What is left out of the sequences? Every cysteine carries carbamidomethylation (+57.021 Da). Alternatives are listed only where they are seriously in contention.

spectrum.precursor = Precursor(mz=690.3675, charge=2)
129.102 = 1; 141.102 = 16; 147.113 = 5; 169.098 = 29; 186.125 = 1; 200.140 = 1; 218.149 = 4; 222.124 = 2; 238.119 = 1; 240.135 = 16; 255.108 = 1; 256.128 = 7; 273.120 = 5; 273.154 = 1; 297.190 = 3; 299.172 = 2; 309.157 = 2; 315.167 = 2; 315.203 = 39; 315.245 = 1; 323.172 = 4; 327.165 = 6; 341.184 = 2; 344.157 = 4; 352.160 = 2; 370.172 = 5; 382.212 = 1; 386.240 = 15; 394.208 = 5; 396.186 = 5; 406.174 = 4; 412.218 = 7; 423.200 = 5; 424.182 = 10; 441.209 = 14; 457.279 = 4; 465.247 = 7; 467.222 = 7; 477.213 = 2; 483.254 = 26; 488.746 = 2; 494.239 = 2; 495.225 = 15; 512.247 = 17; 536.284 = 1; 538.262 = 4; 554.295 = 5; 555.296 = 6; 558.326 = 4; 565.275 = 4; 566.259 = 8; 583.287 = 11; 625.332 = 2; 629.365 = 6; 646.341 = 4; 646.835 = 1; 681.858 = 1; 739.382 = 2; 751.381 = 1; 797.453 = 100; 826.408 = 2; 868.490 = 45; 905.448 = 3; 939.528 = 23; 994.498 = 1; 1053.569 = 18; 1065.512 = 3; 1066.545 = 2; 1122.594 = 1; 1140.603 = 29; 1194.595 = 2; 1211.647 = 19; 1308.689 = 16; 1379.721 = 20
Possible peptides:
1) APASNAAPAATAAPAK: 0.99
Modifications: none | Molecular formula: C59H98N18O20 | Calculated mass: 1378.7205 Da | Precursor mass error: -0.0 ppm | Intensity explained: 86% | Bond coverage: 14 of 15 | Protein: Probable elongation factor 1-delta isoform X1 (LOC113496314, A0A7E5VSF0) | Taxon: Trichoplusia ni
Ion assignments: 797.453 -> y9, 868.490 -> y10, 315.203 -> y3, 1140.603 -> y13, 169.098 -> b2, 483.254 -> internal-PAATAA, 939.528 -> y11, 1211.647 -> y14, 1053.569 -> y12, 512.247 -> b6, 141.102 -> a2, 1308.689 -> y15, 240.135 -> b3, 386.240 -> y4, 495.225 -> b6-17, 441.209 -> b5, 583.287 -> b7, 424.182 -> b5-17, 566.259 -> b7-17, 412.218 -> internal-PAATA, 256.128 -> internal-PAS, 327.165 -> b4, 629.365 -> y7, 273.120 -> internal-ASN, 370.172 -> internal-PASN, 147.113 -> y1, 423.200 -> b5-18, 558.326 -> y6, 646.341 -> y15-17^2, 565.275 -> b7-18, 457.279 -> y5, 218.149 -> y2, 344.157 -> internal-ASNA, 905.448 -> b11-18, 494.239 -> b6-18, 315.167 -> internal-AATA, 309.157 -> b4-18, 299.172 -> a4, 341.184 -> internal-PAAT, 222.124 -> b3-18, 994.498 -> b12, 681.858 -> precursor-17^2, 238.119 -> internal-PAS-18, 751.381 -> b9, 129.102 -> y1-18, 1122.594 -> y13-18, 200.140 -> y2-18, 255.108 -> internal-ASN-18

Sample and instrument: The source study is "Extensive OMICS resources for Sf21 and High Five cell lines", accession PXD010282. The study's record names Spodoptera frugiperda and Trichoplusia ni. The proteins had been digested by trypsin. These are deconvoluted peaks, so an ion of higher charge, the precursor included, can appear at its 1+ m/z.